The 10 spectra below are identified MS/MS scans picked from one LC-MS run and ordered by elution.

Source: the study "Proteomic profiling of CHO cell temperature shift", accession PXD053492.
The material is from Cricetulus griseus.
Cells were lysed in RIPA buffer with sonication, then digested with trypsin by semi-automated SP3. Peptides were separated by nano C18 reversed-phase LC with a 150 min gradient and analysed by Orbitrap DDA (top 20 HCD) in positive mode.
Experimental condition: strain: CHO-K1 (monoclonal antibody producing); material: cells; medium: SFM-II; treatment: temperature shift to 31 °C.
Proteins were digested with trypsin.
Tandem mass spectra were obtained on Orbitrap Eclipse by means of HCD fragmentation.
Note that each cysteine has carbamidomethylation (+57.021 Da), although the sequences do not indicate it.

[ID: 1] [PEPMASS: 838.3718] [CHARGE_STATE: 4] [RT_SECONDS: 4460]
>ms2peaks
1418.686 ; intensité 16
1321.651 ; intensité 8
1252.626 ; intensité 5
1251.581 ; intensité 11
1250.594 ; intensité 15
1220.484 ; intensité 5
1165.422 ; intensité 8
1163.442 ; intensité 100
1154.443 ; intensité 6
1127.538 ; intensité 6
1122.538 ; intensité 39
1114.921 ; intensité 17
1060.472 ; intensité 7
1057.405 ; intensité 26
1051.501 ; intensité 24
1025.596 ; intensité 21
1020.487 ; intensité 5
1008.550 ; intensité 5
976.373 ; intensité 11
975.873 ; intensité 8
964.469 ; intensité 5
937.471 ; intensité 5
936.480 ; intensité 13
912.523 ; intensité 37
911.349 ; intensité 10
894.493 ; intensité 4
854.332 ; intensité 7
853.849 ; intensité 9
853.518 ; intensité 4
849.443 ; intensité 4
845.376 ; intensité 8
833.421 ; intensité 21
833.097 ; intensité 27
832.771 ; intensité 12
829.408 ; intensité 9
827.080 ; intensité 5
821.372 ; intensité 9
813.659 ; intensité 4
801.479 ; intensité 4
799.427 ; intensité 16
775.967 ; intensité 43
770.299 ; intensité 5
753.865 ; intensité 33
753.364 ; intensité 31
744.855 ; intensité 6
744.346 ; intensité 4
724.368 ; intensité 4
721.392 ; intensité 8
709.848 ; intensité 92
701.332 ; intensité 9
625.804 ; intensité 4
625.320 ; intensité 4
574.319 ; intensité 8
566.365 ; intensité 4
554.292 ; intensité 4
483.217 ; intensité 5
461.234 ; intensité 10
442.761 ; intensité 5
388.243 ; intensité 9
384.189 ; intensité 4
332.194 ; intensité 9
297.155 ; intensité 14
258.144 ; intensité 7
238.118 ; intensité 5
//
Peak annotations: 388.243 (y3), 554.292 (b6-H2O), 775.967 (y20 3+), 799.427 (b9), 813.659 (y21 3+), 853.849 (y15 2+), 894.493 (b10-H2O), 911.349 (y16 2+), 912.523 (b10), 975.873 (y17 2+), 976.373 (y17 2+ 13C), 1025.596 (b11), 1057.405 (y18 2+), 1114.921 (y19 2+), 1154.443 (y20-H2O 2+), 1163.442 (y20 2+)
Best candidate: ATSSKPGLGLLPDYEDEEEEEEEEGGGDGRR
Assignment confidence: probable, 90%
Molecular formula: C137H212N38O60; Residues the ladder does not order: A1-G9, E17-D28, G29-R31

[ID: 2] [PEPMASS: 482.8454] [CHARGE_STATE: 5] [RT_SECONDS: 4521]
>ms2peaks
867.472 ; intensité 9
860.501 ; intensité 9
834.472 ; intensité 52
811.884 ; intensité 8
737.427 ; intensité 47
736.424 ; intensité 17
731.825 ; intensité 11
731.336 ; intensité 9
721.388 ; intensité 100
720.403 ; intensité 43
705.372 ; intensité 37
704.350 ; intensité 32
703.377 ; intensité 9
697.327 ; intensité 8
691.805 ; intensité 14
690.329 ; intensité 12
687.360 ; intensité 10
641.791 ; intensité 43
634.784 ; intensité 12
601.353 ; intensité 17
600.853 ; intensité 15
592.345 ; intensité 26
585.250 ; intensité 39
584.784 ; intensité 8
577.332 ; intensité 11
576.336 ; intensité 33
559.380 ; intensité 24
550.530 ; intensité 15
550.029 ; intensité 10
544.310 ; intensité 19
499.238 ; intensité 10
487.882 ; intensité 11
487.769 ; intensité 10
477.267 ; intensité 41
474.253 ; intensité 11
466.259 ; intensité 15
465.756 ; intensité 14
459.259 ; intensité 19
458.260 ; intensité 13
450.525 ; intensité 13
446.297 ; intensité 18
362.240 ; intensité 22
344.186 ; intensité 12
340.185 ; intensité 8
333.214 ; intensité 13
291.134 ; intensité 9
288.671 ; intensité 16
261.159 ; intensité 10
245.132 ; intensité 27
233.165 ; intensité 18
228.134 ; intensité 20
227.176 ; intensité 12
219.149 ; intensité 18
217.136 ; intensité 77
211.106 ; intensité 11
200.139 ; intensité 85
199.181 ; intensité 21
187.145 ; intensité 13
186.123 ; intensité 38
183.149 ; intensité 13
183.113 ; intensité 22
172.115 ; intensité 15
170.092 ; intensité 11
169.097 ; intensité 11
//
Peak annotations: 186.123 (a2), 288.671 (y5 2+), 344.186 (y6-H2O 2+), 362.240 (y3), 458.260 (y8 2+), 459.259 (y4-H2O), 477.267 (y4), 499.238 (b13 3+), 576.336 (y5), 687.360 (y6-H2O), 691.805 (b12 2+), 705.372 (y6)
Best candidate: NVDGHYISPFHDIPLEVDSKK
Assignment confidence: probable, 90%
Molecular formula: C109H164N28O34; Residues the ladder does not order: N1-D12, P14-L15, S19-K21

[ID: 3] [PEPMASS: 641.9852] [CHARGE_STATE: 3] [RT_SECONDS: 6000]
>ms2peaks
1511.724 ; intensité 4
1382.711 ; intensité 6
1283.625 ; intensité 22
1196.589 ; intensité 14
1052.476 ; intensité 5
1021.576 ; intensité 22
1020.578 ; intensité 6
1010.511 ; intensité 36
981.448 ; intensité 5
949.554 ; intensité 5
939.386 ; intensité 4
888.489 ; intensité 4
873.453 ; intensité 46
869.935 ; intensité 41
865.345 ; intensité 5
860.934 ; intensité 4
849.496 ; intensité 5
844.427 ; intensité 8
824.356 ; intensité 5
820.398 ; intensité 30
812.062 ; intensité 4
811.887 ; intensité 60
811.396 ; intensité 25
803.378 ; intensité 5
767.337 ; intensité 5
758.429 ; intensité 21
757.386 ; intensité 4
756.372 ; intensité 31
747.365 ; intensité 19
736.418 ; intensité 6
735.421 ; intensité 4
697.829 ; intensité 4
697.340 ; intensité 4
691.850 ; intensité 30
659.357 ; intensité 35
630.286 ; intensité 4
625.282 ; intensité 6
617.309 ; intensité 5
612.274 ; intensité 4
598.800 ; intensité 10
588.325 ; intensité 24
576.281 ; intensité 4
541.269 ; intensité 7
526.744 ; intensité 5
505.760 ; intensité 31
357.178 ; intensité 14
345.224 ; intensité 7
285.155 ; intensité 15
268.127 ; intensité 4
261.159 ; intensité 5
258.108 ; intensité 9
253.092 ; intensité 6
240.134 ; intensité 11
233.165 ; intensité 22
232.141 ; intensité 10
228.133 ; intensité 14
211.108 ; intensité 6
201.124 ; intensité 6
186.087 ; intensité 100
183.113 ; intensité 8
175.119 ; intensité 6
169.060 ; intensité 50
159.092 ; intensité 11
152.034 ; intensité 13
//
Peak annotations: 159.092 (imm W), 169.060 (b2-NH3), 175.119 (y1), 186.087 (b2), 228.133 (int QV), 232.141 (y2), 253.092 (int HD), 258.108 (int QE), 268.127 (b3-NH3), 285.155 (b3), 345.224 (y3), 357.178 (int VQE), 505.760 (y9 2+), 588.325 (y5), 598.800 (y10 2+), 659.357 (y6), 691.850 (y12 2+), 747.365 (y13-H2O 2+), 756.372 (y13 2+), 758.429 (y7), 811.396 (y14-H2O 2+), 811.887 (y14-NH3 2+), 820.398 (y14 2+), 860.934 (y15-H2O 2+), 869.935 (y15 2+), 873.453 (y8), 1010.511 (y9), 1196.589 (y10), 1283.625 (y11), 1382.711 (y12), 1511.724 (y13)
Best candidate: GQVQEVSWHDVAGWLGR
Assignment confidence: confident, 99%
Molecular formula: C86H126N26O25; Residues the ladder does not order: G1-Q2, G13-W14

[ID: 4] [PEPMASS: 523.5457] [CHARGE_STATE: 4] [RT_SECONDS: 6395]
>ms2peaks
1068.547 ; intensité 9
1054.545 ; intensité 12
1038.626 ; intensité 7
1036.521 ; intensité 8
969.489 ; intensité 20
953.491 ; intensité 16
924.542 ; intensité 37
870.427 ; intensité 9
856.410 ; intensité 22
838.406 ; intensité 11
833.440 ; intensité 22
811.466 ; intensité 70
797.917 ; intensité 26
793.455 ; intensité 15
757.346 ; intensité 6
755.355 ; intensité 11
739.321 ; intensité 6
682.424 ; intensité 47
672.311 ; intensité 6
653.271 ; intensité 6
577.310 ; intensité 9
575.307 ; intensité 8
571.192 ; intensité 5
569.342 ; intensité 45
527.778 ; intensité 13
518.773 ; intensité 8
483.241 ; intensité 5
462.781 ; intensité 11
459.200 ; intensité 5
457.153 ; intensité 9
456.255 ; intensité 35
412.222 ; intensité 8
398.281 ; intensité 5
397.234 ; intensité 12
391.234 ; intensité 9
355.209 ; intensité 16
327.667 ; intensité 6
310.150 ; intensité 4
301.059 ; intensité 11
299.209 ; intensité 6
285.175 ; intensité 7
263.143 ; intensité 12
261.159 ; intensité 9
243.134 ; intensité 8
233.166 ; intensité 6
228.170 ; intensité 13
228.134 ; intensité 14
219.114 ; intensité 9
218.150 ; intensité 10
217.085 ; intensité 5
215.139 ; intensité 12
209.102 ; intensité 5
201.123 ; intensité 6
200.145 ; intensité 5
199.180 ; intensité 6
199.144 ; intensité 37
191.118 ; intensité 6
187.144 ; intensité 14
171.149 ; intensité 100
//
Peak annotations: 171.149 (a2), 187.144 (int TL-CO), 199.144 (b2), 201.123 (y2-NH3), 209.102 (int HA), 215.139 (int TL), 218.150 (y2), 228.170 (int VK), 243.134 (int IE), 285.175 (y5 2+), 299.209 (int VKA), 310.150 (int THA), 355.209 (y3), 397.234 (y7-H2O 2+), 412.222 (int KAPD), 456.255 (y4), 457.153 (int PDED), 462.781 (y8 2+), 518.773 (b10-H2O 2+), 527.778 (b10 2+), 569.342 (y5), 575.307 (b11-H2O 2+), 682.424 (y6), 793.455 (y7-H2O), 797.917 (y14 2+), 811.466 (y7), 833.440 (y15 2+), 924.542 (y8), 953.491 (b9), 1036.521 (b10-H2O), 1054.545 (b10)
Best candidate: VVVKAPDEDTLIELLTHAK
Assignment confidence: confident, 99%
Molecular formula: C94H159N23O30; Residues the ladder does not order: V3-K4, P6-D9, A18-K19

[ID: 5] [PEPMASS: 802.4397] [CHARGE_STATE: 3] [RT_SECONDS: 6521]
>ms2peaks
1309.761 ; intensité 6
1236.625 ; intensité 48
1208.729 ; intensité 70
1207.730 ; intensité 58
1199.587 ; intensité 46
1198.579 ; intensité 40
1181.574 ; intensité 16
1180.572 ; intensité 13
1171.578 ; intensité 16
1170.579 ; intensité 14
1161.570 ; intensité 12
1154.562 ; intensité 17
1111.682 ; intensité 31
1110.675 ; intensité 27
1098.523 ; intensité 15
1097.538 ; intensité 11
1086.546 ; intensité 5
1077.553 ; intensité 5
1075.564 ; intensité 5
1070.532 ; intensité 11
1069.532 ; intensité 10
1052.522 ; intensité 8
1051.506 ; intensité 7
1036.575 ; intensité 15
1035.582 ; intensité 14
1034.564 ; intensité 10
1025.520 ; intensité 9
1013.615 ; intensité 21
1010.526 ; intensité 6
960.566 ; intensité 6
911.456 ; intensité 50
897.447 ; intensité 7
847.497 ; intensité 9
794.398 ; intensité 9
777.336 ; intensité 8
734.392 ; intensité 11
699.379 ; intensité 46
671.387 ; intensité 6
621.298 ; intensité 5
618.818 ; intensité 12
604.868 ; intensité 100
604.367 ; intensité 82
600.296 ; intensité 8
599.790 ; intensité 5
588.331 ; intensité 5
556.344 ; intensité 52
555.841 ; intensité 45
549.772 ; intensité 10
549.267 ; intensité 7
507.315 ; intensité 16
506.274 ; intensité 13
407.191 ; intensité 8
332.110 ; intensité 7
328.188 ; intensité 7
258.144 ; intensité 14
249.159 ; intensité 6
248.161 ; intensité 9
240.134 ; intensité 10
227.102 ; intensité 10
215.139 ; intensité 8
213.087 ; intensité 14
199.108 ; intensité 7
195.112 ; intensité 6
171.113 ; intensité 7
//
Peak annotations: 248.161 (y2), 507.315 (y9 2+), 549.267 (b9 2+), 555.841 (y10 2+), 556.344 (y10 2+ 13C), 599.790 (b10 2+), 600.296 (b10 2+ 13C), 604.367 (y11 2+), 604.868 (y11 2+ 13C), 699.379 (b6), 911.456 (b8), 1013.615 (y9), 1075.564 (y19 2+), 1097.538 (b9), 1110.675 (y10), 1111.682 (y10 13C), 1180.572 (b10-H2O), 1181.574 (b10-NH3), 1198.579 (b10), 1199.587 (b10 13C), 1207.730 (y11), 1208.729 (y11 13C)
Best candidate: VREVSQPDWTPPPEVTLLLTK
Assignment confidence: probable, 90%
Molecular formula: C110H177N27O33; Residues the ladder does not order: V1-R2, E3-Q6, P7-D8, P13-L19, T20-K21

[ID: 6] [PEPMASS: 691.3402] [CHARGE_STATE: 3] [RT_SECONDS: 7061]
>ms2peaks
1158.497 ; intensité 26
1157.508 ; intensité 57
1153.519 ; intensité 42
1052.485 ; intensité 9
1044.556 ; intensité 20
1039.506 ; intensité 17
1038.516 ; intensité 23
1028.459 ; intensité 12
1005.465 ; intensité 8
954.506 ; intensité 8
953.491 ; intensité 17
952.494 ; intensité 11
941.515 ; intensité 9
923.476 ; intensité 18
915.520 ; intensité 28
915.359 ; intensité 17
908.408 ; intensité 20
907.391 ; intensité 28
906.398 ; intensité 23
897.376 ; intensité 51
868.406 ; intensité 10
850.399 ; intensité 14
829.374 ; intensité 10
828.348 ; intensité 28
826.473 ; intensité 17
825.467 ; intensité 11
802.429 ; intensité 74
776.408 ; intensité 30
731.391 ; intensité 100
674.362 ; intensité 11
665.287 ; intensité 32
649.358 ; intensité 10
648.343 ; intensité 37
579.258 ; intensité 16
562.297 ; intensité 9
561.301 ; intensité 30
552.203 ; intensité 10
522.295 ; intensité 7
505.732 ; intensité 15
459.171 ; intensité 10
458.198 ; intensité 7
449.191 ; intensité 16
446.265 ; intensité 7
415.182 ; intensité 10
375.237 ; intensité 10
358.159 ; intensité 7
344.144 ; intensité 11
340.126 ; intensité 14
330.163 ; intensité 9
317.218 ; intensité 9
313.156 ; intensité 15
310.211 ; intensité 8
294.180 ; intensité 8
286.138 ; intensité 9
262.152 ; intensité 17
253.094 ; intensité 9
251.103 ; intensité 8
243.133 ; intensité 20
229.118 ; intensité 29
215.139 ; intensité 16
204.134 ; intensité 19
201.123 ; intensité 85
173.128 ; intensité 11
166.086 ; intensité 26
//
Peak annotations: 173.128 (int SL-CO), 201.123 (int SL), 204.134 (y2), 215.139 (int LE-CO), 243.133 (int LE), 251.103 (int YS), 253.094 (b2), 286.138 (int GLD), 317.218 (y3), 330.163 (int SLE), 340.126 (b3), 358.159 (int LDE), 415.182 (int GLDE), 446.265 (y4), 449.191 (b8-H2O 2+), 458.198 (b8 2+), 505.732 (b9-H2O 2+), 552.203 (b5), 579.258 (b10 2+), 665.287 (b6), 674.362 (y6), 731.391 (y7), 802.429 (y8), 828.348 (b7), 897.376 (b8-H2O), 915.520 (y9), 1028.459 (b9), 1044.556 (y10), 1157.508 (b10)
Best candidate: DHSPDLYSLELAGLDELGK
Assignment confidence: confident, 99%
Molecular formula: C91H142N22O33; Residues the ladder does not order: D1-H2, P4-D5, L14-D15, G18-K19
Further peaks fit a co-eluting peptide: DLDDFQSWLSR/2 at m/z 691.32, with 229.118 (b2), 262.152 (y2), 344.144 (b3), 375.237 (y3), 459.171 (b4), 648.343 (y5), 776.408 (y6), 923.476 (y7), 1153.519 (y9)

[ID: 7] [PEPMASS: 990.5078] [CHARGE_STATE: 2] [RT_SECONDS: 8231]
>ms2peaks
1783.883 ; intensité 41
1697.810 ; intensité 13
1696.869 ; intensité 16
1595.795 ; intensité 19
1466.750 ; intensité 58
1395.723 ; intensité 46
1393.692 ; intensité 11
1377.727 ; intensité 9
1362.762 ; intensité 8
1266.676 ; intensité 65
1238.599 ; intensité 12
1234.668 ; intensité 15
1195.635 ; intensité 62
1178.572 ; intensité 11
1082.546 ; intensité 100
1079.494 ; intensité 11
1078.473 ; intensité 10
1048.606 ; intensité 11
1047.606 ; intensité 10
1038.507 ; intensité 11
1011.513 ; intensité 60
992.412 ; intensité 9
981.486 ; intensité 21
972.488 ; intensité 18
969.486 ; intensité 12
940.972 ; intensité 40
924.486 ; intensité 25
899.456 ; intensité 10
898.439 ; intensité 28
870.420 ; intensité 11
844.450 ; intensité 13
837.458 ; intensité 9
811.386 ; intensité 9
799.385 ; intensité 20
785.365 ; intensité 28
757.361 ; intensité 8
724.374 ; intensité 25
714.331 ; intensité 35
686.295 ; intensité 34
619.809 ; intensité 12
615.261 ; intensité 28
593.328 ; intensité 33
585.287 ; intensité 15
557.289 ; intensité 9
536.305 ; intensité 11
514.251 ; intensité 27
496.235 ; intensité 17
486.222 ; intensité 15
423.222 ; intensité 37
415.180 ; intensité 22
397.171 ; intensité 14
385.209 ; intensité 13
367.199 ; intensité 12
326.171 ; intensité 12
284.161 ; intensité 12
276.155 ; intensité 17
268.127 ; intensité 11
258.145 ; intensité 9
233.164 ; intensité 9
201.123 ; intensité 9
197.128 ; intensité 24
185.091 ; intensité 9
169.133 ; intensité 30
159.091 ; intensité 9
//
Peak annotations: 169.133 (a2), 185.091 (int PS), 197.128 (b2), 201.123 (int SL), 258.145 (y2-H2O), 276.155 (y2), 284.161 (b3), 367.199 (b4-H2O), 385.209 (b4), 415.180 (int PSTE), 423.222 (y3), 486.222 (int PSTEA), 496.235 (b5-H2O), 514.251 (b5), 536.305 (y4), 557.289 (a6), 585.287 (b6), 593.328 (y5), 615.261 (int PSTEAE), 714.331 (b7), 724.374 (y6), 785.365 (b8), 837.458 (y7), 898.439 (b9), 924.486 (y8), 940.972 (y18 2+), 969.486 (b10), 981.486 (prec-H2O 2+), 1011.513 (y9), 1038.507 (b11-H2O), 1082.546 (y10), 1195.635 (y11), 1266.676 (y12), 1377.727 (y13-H2O), 1395.723 (y13), 1466.750 (y14), 1595.795 (y15), 1696.869 (y16), 1783.883 (y17)
Best candidate: VPSTEAEALASSLMGLFEK
Assignment confidence: probable, 90%
Molecular formula: C87H142N20O30S; Residues the ladder does not order: E18-K19

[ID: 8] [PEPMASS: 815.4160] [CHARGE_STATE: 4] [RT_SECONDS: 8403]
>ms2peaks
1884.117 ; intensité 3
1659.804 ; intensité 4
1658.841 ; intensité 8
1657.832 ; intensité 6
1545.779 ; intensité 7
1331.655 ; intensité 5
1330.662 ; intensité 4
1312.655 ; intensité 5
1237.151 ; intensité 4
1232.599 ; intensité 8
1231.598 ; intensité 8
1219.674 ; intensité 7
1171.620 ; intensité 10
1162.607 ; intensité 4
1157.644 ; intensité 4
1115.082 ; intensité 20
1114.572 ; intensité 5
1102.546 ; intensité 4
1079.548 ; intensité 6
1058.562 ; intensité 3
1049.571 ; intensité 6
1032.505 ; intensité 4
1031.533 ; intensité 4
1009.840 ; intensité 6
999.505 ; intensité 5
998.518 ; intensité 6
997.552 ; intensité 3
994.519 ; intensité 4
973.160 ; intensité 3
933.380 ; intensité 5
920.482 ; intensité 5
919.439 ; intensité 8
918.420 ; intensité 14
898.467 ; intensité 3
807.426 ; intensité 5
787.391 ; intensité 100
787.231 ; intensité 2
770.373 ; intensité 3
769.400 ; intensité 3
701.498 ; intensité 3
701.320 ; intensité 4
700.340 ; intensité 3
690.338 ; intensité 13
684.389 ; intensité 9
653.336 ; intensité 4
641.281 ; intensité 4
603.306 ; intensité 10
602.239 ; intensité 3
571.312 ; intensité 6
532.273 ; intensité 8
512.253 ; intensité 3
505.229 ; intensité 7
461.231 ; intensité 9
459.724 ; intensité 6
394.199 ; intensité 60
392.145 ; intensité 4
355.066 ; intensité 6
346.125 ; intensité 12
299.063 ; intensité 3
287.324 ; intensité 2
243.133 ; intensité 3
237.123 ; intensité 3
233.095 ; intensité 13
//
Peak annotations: 233.095 (b2), 243.133 (int EL), 394.199 (y8 2+), 459.724 (y9 2+), 461.231 (y4), 532.273 (y5), 603.306 (y6), 690.338 (y7), 770.373 (y8-NH3), 787.391 (y8), 898.467 (y17-H2O 2+), 918.420 (y9), 933.380 (b8), 1031.533 (y10), 1102.546 (y11), 1114.572 (b20 2+), 1162.607 (b21-NH3 2+), 1231.598 (b11), 1232.599 (b11 13C), 1312.655 (b12-H2O), 1330.662 (b12), 1331.655 (b12 13C), 1657.832 (b15), 1658.841 (b15 13C)
Best candidate: TMLDEEDVKVAVDVLKELEALMPSAAGQEK
Assignment confidence: probable, 90%
Molecular formula: C140H236N34O50S2; Residues the ladder does not order: T1-M2, L3-V8, K9-A11, D13-L15, K16-E19, G27-K30

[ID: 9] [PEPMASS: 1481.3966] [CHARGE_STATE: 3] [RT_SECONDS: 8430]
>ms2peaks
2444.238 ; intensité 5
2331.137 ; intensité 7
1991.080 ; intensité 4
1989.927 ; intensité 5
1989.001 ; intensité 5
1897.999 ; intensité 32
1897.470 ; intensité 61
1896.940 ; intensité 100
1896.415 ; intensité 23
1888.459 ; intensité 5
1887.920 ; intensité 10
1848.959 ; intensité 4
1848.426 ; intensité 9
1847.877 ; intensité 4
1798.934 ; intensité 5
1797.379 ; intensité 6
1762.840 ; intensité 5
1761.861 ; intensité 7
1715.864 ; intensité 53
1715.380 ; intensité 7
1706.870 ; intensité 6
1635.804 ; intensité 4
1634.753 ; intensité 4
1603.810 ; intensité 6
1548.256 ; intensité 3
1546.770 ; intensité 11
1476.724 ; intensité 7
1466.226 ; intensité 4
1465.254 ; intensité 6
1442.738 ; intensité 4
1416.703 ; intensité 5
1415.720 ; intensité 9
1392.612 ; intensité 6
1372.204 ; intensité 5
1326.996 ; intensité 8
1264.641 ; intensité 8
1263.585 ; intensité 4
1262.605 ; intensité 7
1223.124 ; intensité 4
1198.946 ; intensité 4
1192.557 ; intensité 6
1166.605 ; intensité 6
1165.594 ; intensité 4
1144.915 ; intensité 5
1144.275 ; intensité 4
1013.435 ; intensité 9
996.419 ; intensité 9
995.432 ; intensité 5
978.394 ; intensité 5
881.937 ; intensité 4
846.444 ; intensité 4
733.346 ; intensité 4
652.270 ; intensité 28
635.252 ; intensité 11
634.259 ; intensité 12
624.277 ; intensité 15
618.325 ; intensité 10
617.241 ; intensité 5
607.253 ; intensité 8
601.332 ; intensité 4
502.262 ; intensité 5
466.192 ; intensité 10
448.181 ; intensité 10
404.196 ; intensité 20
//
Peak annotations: 404.196 (y3), 448.181 (b4-H2O), 466.192 (b4), 502.262 (int YPQL), 601.332 (int PQLYV), 618.325 (y5), 624.277 (a5), 634.259 (b5-H2O), 635.252 (b5-NH3), 652.270 (b5), 733.346 (y6), 846.444 (y7), 995.432 (b8-H2O), 996.419 (b8-NH3), 1013.435 (b8), 1165.594 (y21 2+), 1262.605 (y11), 1706.870 (y31-NH3 2+), 1715.380 (y31 2+), 1761.861 (y15), 1989.001 (y35 2+)
Best candidate: TYSNWPTYPQLYVSGELIGGLDIIKELEASEELDTICPK
Assignment confidence: probable, 90%
Molecular formula: C201H309N45O66S; Residues the ladder does not order: T1-N4, P6-Y8, P9-I18, G19-I24, K25-E28, A29-E32, T35-I36, C37-K39

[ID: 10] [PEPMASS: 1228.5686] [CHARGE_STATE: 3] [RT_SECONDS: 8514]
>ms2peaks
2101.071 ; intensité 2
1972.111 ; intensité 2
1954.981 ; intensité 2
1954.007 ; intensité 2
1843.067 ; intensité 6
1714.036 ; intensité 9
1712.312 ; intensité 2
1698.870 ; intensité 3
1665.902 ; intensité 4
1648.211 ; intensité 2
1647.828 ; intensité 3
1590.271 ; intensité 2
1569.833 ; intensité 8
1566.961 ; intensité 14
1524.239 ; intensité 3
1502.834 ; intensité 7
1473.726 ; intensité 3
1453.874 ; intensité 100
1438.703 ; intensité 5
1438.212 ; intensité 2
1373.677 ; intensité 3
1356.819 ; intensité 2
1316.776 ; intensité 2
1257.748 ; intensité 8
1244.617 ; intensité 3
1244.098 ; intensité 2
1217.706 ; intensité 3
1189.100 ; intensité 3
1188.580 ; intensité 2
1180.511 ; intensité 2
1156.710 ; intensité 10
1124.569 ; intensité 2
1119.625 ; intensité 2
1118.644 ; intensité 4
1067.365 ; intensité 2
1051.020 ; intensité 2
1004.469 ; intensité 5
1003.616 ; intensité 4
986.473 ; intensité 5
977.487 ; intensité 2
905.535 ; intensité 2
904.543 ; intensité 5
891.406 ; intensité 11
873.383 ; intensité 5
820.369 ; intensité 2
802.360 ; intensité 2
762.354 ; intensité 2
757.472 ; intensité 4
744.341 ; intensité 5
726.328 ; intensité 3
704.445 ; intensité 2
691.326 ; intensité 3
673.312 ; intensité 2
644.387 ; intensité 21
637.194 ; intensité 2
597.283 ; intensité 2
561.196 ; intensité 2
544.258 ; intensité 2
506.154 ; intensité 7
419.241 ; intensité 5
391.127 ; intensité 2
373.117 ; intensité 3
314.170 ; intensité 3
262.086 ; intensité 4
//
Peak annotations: 262.086 (b2), 373.117 (b3-H2O), 391.127 (b3), 419.241 (y3), 506.154 (b4), 637.194 (b5), 644.387 (y5), 757.472 (y6), 904.543 (y7), 977.487 (y16 2+), 1003.616 (y8), 1051.020 (y17 2+), 1067.365 (b9), 1118.644 (y9), 1124.569 (y18 2+), 1188.580 (y19 2+), 1217.706 (y10), 1244.098 (y20-NH3 2+), 1316.776 (y11), 1373.677 (y22 2+), 1438.212 (y23 2+), 1438.703 (y23 2+ 13C), 1473.726 (y24 2+), 1502.834 (y13), 1524.239 (y25 2+), 1665.902 (y14), 1954.007 (y16), 2101.071 (y17)
Best candidate: CTEDMTAEELQQFFCQYGEVVDVFIPKPFR
Assignment confidence: confident, 99%
Molecular formula: C165H243N39O51S3; Residues the ladder does not order: C1-T2, L10-Q11, C15-Q16, G18-E19, P26-K27, P28-R30
Further peaks fit a co-eluting peptide: AELATEEFLPVTPILEGFVILR/2 at m/z 1229.18, with 314.170 (b3), 704.445 (y6), 744.341 (b7), 891.406 (b8), 1156.710 (y10), 1356.819 (y12), 1453.874 (y13), 1566.961 (y14), 1714.036 (y15), 1843.067 (y16), 1972.111 (y17)